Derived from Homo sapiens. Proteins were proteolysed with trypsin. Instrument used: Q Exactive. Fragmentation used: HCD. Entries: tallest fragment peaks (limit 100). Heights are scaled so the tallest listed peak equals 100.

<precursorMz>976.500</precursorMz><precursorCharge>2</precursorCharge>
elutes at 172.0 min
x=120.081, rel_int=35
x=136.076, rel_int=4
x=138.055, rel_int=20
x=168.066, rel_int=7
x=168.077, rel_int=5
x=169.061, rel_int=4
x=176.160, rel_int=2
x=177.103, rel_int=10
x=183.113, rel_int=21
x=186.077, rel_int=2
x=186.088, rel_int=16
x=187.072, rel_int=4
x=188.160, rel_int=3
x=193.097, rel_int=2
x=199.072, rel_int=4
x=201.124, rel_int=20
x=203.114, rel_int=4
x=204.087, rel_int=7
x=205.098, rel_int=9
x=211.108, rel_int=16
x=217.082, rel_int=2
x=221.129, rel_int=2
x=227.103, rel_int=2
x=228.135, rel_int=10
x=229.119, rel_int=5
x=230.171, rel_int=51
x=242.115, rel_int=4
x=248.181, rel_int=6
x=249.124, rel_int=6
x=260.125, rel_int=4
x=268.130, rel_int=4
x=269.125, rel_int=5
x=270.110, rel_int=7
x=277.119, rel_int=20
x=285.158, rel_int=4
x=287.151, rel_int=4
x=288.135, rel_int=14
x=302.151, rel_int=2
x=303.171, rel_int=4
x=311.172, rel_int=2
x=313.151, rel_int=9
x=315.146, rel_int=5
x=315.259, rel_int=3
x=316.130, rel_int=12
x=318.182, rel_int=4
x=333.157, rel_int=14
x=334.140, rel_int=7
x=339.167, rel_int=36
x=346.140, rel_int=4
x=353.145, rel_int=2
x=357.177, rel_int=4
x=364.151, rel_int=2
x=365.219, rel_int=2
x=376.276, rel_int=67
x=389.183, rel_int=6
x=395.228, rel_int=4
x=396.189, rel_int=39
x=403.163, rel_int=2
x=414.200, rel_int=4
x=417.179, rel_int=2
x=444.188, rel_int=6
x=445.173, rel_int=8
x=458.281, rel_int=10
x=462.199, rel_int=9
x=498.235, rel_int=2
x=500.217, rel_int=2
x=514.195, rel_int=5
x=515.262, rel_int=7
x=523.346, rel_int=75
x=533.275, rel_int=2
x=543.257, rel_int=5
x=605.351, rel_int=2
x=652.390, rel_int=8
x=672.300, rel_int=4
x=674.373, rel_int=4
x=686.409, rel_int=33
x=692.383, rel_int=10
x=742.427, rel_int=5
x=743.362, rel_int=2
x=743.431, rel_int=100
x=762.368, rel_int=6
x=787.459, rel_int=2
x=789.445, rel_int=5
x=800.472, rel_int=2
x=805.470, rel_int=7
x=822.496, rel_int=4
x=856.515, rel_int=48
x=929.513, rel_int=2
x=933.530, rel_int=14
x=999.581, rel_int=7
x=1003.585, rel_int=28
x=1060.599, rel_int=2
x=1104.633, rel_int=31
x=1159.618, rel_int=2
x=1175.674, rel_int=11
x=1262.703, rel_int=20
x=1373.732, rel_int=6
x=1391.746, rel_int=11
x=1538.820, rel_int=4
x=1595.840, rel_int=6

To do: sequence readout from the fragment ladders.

From precursor m/z 976.500 and charge 2+, the neutral mass comes to 1950.985 Da.

The y ladder begins at 19.018 (water plus a proton) and is read from the C-terminus:
y1 376.276: +357.258 = K(+229.16)
y2 523.346: +147.070 = F
y3 686.409: +163.063 = Y
y4 743.431: +57.022 = G
y5 856.515: +113.084 = L/I
y6 1003.585: +147.070 = F
y7 1104.633: +101.048 = T
y8 1175.674: +71.041 = A
y9 1262.703: +87.029 = S
y10 1391.746: +129.043 = E
y11 1538.820: +147.074 = F
y12 1595.840: +57.020 = G
End of the y ladder to MH+: 356.15 = an unassigned stretch

b-ion series, N-terminus onward, starting at 1.007 (a proton):
b2 229.119: +228.112 = a gap consistent with D + L/I, or E + V, or M + P
b3 357.177: +128.058 = Q
b4 414.200: +57.023 = G

These steps get as far as <gap 228.112>QGFESATFLGYFK[+229.1629], leaving the gaps open. Each L may be isoleucine.

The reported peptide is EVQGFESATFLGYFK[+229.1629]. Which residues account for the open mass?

- EV: calculated 228.111, observed 228.112
Total: 1950.993 Da calculated, 1950.985 Da from the precursor.

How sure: confident
Peaks accounted for: imm F = 120.081, imm Y = 136.076, internal-GF-CO = 177.103, internal-QG = 186.088, internal-ES-H2O = 199.072, a2 = 201.124, internal-GF = 205.098, b2-H2O = 211.108, internal-ES = 217.082, internal-TF-CO = 221.129, internal-VQ = 228.135, b2 = 229.119, cleaved tag = 230.171, internal-SAT-H2O = 242.115, internal-TF = 249.124, internal-SAT = 260.125, internal-FE = 277.119, internal-VQG = 285.158, internal-GFE-H2O = 316.130, internal-FLG = 318.182, internal-QGF = 333.157, internal-GFE = 334.140, b3-H2O = 339.167, internal-FES-H2O = 346.140, b3 = 357.177, internal-FES = 364.151, y1 = 376.276, b4-H2O = 396.189, b4 = 414.200, internal-QGFE = 462.199, y2 = 523.346, b5-H2O = 543.257, b6-H2O = 672.300, y3 = 686.409, y4 = 743.431, y5 = 856.515, y6 = 1003.585, y7 = 1104.633, y8 = 1175.674, y9 = 1262.703, y10-H2O = 1373.732, y10 = 1391.746, y11 = 1538.820, y12 = 1595.840